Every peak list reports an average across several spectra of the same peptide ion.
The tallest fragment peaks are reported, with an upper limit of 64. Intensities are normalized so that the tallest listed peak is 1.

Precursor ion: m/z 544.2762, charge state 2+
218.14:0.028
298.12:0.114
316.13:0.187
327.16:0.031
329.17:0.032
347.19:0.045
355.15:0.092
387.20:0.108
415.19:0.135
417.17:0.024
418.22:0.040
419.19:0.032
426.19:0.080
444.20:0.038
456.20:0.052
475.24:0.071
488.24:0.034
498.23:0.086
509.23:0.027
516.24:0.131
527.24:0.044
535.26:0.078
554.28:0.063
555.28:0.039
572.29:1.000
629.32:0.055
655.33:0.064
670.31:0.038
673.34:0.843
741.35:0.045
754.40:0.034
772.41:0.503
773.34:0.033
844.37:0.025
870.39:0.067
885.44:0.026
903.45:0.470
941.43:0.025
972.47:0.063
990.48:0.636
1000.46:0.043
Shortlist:
1. PSMVTPGAEAK 99%
Explained intensity: 93%
Order taken from the database: none
Labelled peaks: 218.14: y2 | 347.19: y3 | 418.22: y4 | 475.24: y5 | 572.29: y6 | 673.34: y7 | 772.41: y8 | 903.45: y9 | 990.48: y10 | 316.13: b3 | 415.19: b4 | 516.24: b5 | 670.31: b7 | 741.35: b8 | 870.39: b9 | 941.43: b10 | 329.17: y3-H2O | 554.28: y6-H2O | 655.33: y7-H2O | 754.40: y8-H2O | 885.44: y9-H2O | 972.47: y10-H2O | 298.12: b3-H2O | 498.23: b5-H2O | 387.20: a4 | 488.24: a5 | 535.26: parent-H2O^2 | 327.16: internal-TPGA | 355.15: internal-PGAE | 419.19: internal-SMVT | 426.19: internal-PGAEA

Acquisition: The sample comes from Zea mays. The fragmentation method was CID.